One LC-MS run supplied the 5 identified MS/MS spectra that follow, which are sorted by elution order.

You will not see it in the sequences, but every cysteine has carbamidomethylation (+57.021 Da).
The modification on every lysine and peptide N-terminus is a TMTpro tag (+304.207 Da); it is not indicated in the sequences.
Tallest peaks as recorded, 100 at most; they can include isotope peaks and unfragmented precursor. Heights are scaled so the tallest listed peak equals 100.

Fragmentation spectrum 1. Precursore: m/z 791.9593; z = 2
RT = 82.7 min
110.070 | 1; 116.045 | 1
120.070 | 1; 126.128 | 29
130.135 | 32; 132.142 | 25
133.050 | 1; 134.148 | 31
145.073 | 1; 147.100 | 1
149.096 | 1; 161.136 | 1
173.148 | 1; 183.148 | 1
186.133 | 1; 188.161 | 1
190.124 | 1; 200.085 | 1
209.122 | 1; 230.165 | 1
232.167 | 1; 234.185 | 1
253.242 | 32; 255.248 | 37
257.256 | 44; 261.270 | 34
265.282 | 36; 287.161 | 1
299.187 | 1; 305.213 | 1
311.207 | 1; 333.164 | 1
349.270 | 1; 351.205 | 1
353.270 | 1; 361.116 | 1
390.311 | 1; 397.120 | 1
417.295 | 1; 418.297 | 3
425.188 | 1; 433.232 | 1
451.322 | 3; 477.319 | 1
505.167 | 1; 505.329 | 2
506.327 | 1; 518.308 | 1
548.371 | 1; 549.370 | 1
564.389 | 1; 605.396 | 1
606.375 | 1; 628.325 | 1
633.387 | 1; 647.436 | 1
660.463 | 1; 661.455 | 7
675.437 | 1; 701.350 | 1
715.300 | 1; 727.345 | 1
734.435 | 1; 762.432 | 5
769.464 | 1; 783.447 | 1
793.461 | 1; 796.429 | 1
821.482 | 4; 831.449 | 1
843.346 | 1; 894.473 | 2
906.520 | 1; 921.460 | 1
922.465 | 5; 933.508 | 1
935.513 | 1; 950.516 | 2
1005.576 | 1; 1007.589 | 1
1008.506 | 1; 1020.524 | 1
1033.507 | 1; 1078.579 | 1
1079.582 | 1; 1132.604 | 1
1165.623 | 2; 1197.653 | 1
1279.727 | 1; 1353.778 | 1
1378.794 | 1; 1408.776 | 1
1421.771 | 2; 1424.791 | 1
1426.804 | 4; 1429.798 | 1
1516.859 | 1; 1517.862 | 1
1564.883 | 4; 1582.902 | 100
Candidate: LSQECPIK (good)
Modifications: only the fixed ones; Monoisotopic mass: 1581.9046 Da; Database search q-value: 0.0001; Observed mass: 1581.904 Da; Residues the ladder does not order: P6-I7
Peak labels: tag reporter (126.13); tag reporter (130.14); tag reporter (132.14); tag reporter (134.15); cleaved tag (305.21); b1 (418.30); y1 (451.32); b2 (505.33); a3 (605.40); b3 (633.39); y3 (661.46); a4 (734.44); b4 (762.43); p-NH3²⁺ (783.45); y4 (821.48); b5 (922.47); y5-NH3 (933.51); y5 (950.52); y6 (1078.58); y6+i (1079.58); b7 (1132.60); y7 (1165.62); p (1582.90)

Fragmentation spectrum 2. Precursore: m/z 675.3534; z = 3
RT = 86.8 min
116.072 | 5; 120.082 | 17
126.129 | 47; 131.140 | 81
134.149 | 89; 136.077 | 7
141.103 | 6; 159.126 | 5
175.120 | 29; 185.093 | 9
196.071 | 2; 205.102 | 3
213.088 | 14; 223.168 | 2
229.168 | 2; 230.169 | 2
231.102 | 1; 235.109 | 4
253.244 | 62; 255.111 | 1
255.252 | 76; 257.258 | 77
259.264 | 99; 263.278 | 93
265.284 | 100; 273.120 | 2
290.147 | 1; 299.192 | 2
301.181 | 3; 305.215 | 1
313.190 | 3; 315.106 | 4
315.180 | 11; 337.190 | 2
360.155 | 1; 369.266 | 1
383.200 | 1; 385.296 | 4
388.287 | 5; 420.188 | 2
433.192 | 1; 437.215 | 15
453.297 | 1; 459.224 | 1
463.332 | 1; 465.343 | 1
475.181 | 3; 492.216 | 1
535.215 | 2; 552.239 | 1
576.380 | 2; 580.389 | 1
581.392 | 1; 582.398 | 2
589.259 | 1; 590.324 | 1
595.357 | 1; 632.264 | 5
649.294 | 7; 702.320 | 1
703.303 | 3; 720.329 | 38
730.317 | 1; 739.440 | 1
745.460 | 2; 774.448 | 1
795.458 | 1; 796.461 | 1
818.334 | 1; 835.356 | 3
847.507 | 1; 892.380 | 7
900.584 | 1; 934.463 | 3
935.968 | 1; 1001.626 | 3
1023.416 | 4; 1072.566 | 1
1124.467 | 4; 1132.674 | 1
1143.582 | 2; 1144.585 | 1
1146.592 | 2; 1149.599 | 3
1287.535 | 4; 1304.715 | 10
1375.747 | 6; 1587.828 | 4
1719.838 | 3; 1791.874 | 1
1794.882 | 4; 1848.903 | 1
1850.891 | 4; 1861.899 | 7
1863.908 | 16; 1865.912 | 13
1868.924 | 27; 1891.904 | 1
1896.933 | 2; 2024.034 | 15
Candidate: KYTMGDAPDFDR (firm)
Modifications: only the fixed ones; Monoisotopic mass: 2023.0330 Da; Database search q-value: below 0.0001; Observed mass: 2023.038 Da; Residues the ladder does not order: none
Peak labels: imm(F) (120.08); tag reporter (126.13); tag reporter (131.14); tag reporter (134.15); imm(Y) (136.08); y1 (175.12); y2-NH3 (273.12); y2 (290.15); cleaved tag (305.22); b1²⁺ (369.27); y3-NH3 (420.19); y3 (437.22); y4-NH3 (535.22); y4 (552.24); b5²⁺ (595.36); y5-NH3 (632.26); y5 (649.29); y6-H2O (702.32); y6-NH3 (703.30); y6 (720.33); y7-NH3 (818.33); y7 (835.36); y8 (892.38); b2 (900.58); b3 (1001.63); y9 (1023.42); y10 (1124.47); b4 (1132.67); y11 (1287.54); b6 (1304.72); b7 (1375.75); b9 (1587.83); p (2024.03)

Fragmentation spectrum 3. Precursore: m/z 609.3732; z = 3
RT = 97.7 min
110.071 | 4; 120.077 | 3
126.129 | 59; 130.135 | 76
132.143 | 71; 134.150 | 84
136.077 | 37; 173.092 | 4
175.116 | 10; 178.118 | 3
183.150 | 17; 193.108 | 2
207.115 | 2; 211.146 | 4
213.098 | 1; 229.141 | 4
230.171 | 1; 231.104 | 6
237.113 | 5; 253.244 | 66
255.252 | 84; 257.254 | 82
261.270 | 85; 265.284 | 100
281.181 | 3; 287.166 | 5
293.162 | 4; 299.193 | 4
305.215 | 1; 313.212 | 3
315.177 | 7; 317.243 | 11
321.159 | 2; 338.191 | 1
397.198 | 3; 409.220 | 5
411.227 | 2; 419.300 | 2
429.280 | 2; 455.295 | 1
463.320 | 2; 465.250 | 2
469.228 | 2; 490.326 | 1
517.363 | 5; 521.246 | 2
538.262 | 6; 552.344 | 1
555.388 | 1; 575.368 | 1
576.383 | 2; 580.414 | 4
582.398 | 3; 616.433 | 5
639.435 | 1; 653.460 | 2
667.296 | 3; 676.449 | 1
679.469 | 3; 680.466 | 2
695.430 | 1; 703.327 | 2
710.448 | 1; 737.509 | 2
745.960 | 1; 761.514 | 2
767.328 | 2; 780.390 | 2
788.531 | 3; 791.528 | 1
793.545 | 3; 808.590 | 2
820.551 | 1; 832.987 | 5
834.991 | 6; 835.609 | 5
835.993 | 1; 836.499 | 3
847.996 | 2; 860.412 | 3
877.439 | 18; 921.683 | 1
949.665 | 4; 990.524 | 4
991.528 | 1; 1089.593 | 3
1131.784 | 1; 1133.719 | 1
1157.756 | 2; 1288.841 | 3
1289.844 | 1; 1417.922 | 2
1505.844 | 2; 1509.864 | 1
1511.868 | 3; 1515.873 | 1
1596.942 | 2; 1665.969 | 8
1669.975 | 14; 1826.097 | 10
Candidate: KVLPLEEAYR (good)
Modifications: only the fixed ones; Monoisotopic mass: 1825.0959 Da; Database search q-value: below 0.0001; Observed mass: 1825.098 Da; Residues the ladder does not order: A8-Y9
Peak labels: tag reporter (126.13); tag reporter (130.14); tag reporter (132.14); tag reporter (134.15); imm(Y) (136.08); y1 (175.12); cleaved tag (305.22); y2-NH3 (321.16); y3 (409.22); y4 (538.26); b5²⁺ (580.41); y5 (667.30); b1 (737.51); y6 (780.39); a2 (808.59); y7-NH3 (860.41); y7 (877.44); a3 (921.68); b3 (949.67); y8 (990.52); y8+i (991.53); y9 (1089.59); b6 (1288.84); b6+i (1289.84); p (1826.10)

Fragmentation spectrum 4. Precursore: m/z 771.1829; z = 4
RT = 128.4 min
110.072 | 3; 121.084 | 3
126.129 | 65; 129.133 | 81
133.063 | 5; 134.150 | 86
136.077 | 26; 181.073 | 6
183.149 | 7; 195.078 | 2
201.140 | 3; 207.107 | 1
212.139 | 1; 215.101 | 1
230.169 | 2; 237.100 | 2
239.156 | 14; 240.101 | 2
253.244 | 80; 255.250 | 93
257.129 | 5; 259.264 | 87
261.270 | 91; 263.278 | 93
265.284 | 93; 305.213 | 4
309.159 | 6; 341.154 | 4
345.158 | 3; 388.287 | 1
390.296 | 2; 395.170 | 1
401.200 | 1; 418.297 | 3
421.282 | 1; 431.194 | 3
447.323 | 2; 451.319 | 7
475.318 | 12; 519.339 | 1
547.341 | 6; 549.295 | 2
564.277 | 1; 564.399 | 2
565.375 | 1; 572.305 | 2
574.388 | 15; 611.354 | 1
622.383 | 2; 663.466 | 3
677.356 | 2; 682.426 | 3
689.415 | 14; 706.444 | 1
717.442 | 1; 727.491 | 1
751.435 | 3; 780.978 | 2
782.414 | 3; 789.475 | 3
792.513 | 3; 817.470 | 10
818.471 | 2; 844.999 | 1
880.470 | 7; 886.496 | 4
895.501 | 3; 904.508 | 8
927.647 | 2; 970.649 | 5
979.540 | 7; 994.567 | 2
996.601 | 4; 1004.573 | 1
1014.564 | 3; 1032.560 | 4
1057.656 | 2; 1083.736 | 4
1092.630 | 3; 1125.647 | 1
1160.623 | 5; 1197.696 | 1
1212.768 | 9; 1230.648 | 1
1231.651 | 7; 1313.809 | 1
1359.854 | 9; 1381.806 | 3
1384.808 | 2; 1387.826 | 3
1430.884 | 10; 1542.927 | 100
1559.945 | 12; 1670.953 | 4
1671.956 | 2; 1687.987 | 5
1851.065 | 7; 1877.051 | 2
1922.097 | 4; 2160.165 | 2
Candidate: GIVDQSQQAYQEAFEISKK (firm)
Modifications: only the fixed ones; Monoisotopic mass: 3080.6964 Da; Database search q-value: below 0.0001; Protein match: 14-3-3 protein zeta/delta (Ywhaz, G3HKZ1); Observed mass: 3080.702 Da; Residues the ladder does not order: G1-I2, S17-K18
Peak labels: tag reporter (126.13); tag reporter (129.13); tag reporter (134.15); imm(Y) (136.08); cleaved tag (305.21); a2 (447.32); y1 (451.32); b2 (475.32); b3 (574.39); b4 (689.42); a5 (789.48); b5 (817.47); b5+i (818.47); b6-H2O (886.50); b6 (904.51); y3 (970.65); a7 (1004.57); b7-H2O (1014.56); b7 (1032.56); y4 (1083.74); b8 (1160.62); y5 (1212.77); b9 (1231.65); y6 (1359.85); y7 (1430.88); y8-NH3 (1542.93); y8 (1559.95); y9-NH3 (1670.95); y9-NH3+i (1671.96); y9 (1687.99); y10 (1851.07); y11 (1922.10); y13-H2O (2160.17)
Apparently also in the isolation window: IEGFEVLK (2+, m/z 771.97): b2 (547.34); b4 (751.44); y4 (792.51); b5 (880.47); b6 (979.54); y6 (996.60); b7 (1092.63); y7 (1125.65)

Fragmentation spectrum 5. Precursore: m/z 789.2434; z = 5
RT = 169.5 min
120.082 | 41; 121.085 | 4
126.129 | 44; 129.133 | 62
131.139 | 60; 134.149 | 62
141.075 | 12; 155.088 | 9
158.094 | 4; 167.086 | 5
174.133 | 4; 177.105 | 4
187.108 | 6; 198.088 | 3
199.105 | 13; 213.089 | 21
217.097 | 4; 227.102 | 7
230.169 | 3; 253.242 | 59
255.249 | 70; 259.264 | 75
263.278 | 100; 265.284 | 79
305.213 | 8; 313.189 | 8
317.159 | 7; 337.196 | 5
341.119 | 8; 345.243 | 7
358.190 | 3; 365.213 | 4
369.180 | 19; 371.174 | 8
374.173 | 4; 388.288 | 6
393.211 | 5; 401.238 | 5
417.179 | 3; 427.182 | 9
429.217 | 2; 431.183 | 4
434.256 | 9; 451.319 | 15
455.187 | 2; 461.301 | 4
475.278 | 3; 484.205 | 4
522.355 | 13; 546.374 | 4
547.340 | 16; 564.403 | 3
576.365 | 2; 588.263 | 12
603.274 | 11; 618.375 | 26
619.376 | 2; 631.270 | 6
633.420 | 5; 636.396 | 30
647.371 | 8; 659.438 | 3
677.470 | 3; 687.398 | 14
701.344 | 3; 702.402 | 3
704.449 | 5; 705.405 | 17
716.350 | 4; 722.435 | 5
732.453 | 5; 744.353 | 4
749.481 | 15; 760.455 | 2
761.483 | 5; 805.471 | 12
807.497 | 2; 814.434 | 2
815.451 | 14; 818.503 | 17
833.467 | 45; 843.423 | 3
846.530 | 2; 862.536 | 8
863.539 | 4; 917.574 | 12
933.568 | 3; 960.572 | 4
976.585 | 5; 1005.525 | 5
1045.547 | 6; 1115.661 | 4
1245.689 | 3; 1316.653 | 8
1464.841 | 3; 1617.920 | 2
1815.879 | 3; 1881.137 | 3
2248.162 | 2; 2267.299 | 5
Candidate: ELASQPDVDGFLVGGASLKPEFVDIINAK (good)
Modifications: only the fixed ones; Monoisotopic mass: 3941.1972 Da; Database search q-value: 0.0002; Observed mass: 3941.181 Da; Residues the ladder does not order: P6-D7, V8-G10, F11-V13, G14-I25
Peak labels: imm(F) (120.08); imm(F)+i (121.09); tag reporter (126.13); tag reporter (129.13); tag reporter (131.14); tag reporter (134.15); cleaved tag (305.21); internal PDVD (427.18); b1 (434.26); y1 (451.32); internal PDVDG (484.21); y2 (522.36); b2 (547.34); internal PEFVD (588.26); b3 (618.38); b3+i (619.38); internal PDVDGF (631.27); internal SLK (633.42); y3 (636.40); b4-H2O (687.40); internal PEFVDI (701.34); b4 (705.41); y4-NH3 (732.45); y4 (749.48); a5 (805.47); b5-H2O (815.45); b5 (833.47); y6-NH3 (960.57); b7 (1045.55); b10 (1316.65); y16 (2267.30)

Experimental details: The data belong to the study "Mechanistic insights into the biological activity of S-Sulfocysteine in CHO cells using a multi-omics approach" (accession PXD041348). Taxon: Cricetulus griseus. Recorded for this sample: run type: fraction series; strain: CHO-K1 GS; material: cells; extract: tryptic peptides, high pH reversed-phase fraction; fraction: fraction 3. Cleaved with trypsin. Instrument: timsTOF Pro.